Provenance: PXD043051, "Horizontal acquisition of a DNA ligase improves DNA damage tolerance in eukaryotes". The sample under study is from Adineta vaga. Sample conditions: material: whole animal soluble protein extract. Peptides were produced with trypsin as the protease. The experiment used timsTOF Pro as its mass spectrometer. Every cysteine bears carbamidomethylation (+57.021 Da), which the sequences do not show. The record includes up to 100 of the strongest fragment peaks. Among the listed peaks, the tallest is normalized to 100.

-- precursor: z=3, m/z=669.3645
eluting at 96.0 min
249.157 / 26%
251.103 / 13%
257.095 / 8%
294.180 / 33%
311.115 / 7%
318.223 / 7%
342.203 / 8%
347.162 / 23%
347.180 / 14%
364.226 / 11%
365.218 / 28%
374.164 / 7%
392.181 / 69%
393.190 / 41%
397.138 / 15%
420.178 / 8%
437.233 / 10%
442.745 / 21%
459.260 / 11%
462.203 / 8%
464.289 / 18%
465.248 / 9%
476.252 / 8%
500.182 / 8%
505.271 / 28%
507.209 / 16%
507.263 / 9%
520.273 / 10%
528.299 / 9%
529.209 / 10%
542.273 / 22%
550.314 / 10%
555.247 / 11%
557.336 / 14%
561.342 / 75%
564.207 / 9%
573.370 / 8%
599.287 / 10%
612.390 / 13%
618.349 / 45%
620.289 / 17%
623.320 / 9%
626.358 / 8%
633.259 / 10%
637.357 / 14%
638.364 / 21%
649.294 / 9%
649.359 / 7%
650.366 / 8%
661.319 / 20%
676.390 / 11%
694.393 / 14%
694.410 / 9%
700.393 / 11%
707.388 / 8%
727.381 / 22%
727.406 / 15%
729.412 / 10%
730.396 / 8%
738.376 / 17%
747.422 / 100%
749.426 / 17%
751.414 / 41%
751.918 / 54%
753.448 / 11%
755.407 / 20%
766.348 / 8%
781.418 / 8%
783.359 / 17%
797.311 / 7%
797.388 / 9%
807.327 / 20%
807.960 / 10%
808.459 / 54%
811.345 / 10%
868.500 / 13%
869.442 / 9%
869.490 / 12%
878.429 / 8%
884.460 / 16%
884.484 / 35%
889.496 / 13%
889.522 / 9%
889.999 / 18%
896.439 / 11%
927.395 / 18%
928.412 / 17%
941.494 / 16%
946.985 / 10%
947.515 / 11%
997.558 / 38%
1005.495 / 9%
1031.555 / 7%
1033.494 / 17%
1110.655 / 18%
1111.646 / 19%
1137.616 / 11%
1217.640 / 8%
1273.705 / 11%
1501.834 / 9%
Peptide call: LDYIDLYLIHWPVAFK
Confidence: 99%
PTMs: none; Explained intensity: 43%; Bonds covered: 14 of 15; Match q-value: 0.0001; Order taken from the database: F15-K16
Fragment matches: y_2 at 294.180; y_3 at 365.218; y_4 at 464.289; y_5 at 561.342; y_6 at 747.422; y_7 at 884.484; y_7 2+ at 442.745; y_8 at 997.558; y_9 at 1110.655; y_10 at 1273.705; y_10 2+ at 637.357; y_12 at 1501.834; y_12 2+ at 751.414; y_13 2+ at 807.960; y_14 2+ at 889.496; y_15 2+ at 946.985; b_3 at 392.181; b_4 at 505.271; b_5 at 620.289; b_7 at 896.439; y_6-NH3 at 730.396; b_3-H2O at 374.164; b_7-H2O at 878.429; int. IDL at 342.203; int. IHW at 437.233; int. DYID at 507.209; int. LIHW at 550.314; y_12 2+ M+1 at 751.918; y_14 2+ M+1 at 889.999